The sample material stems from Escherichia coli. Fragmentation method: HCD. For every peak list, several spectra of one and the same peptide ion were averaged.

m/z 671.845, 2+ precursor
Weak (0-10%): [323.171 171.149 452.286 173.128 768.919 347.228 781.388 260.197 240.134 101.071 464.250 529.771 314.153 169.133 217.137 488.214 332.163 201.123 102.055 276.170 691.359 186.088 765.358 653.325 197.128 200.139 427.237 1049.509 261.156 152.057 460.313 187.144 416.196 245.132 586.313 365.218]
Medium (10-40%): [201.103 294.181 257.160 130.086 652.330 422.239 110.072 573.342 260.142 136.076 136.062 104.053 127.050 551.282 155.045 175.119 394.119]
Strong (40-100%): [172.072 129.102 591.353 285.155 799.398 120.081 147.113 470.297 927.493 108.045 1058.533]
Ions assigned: 147.113 is y1, 294.181 is y2, 365.218 is y3, 422.239 is y4, 551.282 is y5, 652.330 is y6, 799.398 is y7, 927.493 is y8, 464.250 is y8 2+, 1058.533 is y9, 529.771 is y9 2+, 586.313 is y10 2+, 172.072 is b2, 285.155 is b3, 416.196 is b4, 691.359 is b6, 1049.509 is b10, 129.102 is y1-H2O, 130.086 is y1-NH3, 276.170 is y2-H2O, 781.388 is y7-H2O, 155.045 is b2-NH3, 257.160 is a3, 217.137 is int. IM-CO, 245.132 is int. IM, 260.142 is int. MK, 102.055 is immonium E, 104.053 is immonium M, 120.081 is immonium F, 653.325 is y6 13C
What it could be:
* GNIMKFTEGAFK: 99%
Matched intensity: 63%
Backbone bonds with an ion: 10 of 11
Protein: Isocitrate dehydrogenase [NADP] (icd, P08200)
Species: Escherichia coli
Order not shown by the fragments: G1-N2